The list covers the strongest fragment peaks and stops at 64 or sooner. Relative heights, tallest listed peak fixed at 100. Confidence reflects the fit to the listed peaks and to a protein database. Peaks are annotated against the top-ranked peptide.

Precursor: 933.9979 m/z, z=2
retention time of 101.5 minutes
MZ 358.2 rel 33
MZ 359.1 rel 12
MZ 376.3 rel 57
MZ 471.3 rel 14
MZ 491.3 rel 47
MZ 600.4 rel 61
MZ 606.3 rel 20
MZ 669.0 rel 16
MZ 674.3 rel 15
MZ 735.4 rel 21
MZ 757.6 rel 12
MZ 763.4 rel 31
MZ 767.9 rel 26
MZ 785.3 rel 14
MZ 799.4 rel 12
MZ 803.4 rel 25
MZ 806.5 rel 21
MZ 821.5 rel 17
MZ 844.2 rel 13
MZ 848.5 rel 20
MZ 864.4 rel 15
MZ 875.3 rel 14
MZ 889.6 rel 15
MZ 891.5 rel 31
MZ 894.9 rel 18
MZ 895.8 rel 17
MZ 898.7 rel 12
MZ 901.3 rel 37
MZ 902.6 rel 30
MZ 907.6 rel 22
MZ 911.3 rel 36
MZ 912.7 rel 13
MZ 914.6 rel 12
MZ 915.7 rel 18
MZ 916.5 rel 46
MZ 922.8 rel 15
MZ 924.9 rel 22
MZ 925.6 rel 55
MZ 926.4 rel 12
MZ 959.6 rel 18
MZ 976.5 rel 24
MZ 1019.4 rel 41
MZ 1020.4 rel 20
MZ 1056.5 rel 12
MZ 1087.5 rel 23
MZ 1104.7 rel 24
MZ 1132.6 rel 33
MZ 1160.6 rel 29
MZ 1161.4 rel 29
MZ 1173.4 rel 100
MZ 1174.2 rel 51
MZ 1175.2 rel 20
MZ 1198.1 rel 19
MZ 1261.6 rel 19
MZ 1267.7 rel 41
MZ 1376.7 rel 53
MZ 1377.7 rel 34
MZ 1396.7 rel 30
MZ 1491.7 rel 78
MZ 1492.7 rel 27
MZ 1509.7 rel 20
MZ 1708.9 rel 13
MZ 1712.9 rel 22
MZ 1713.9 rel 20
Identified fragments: 376.3 = y1 +K(+229.16); 491.3 = y2 +D; 606.3 = y3 +D; 735.4 = y4 +E; 848.5 = y5 +L; 976.5 = y6 +Q; 1267.7 = y8 +YQ; 1396.7 = y9 +E; 1509.7 = y10 +L; 358.2 = b1 +(+229.16)-Q; 471.3 = b2 +L; 600.4 = b3 +E; 763.4 = b4 +Y; 891.5 = b5 +Q; 1019.4 = b6 +Q; 1132.6 = b7 +L; 1261.6 = b8 +E; 1376.7 = b9 +D; 1491.7 = b10 +D; 959.6 = y6-NH3; 1087.5 = y7-NH3; 924.9 = precursor-H2O^2; 1020.4 = b6 isotope; 1377.7 = b9 isotope
Best hit: (+229.16)-QLEYQQLEDDK(+229.16), 99%
Formula: C76[13C]8H133N17[15N]2O28
Theoretical neutral mass: 1865.9777 Da
Matched intensity: 46%
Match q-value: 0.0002
Source protein: Band 4.1-like protein 3 (EPB41L3, Q9Y2J2)
Position in protein: 76-86

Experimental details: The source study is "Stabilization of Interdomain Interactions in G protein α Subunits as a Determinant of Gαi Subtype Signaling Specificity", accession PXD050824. Species: Homo sapiens. On-bead tryptic digestion of proximity-labeled proteins, TMT 11-plex labeling, high-pH reversed-phase fractionation into eight fractions; nanoLC C18 50 cm, Orbitrap Fusion with multinotch SPS-MS3 quantitation. The digesting enzyme was trypsin. For these measurements the instrument was Orbitrap Fusion and fragmentation was done by CID. Fragments were measured at unit resolution, so match them within 0.5 m/z.